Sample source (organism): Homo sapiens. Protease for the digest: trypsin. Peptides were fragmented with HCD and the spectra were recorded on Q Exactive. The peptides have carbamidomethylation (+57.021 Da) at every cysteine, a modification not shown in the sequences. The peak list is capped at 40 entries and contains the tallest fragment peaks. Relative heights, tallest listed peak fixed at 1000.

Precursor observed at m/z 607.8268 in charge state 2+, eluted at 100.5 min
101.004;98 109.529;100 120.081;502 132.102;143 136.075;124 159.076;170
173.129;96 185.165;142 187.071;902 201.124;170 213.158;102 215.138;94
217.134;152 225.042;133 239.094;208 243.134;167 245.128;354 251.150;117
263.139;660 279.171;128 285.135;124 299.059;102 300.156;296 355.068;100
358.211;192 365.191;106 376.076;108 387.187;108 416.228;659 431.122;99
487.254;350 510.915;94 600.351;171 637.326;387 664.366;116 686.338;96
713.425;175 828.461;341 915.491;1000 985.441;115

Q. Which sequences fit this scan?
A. DALSDLALHFL
Probability: 0.99
Alternatives: nothing close

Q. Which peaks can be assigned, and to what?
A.
m/z 132.102: y1 +L
m/z 279.171: y2 +F
m/z 416.228: y3 +H
m/z 600.351: y5 +AL
m/z 713.425: y6 +L
m/z 828.461: y7 +D
m/z 915.491: y8 +S
m/z 187.071: b2 +DA
m/z 300.156: b3 +L
m/z 387.187: b4 +S
m/z 686.338: b7 +DLA
m/z 159.076: a2
m/z 173.129: LS-CO internal
m/z 201.124: LS internal
m/z 251.150: LH internal
m/z 285.135: HF internal
m/z 120.081: imm F

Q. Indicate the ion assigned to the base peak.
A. m/z 915.491: y8, the last 8 residues (SDLALHFL), charge 1+.

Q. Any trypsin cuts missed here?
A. It has none.

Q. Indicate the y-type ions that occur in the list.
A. y1, y2, y3, y5, y6, y7 and y8.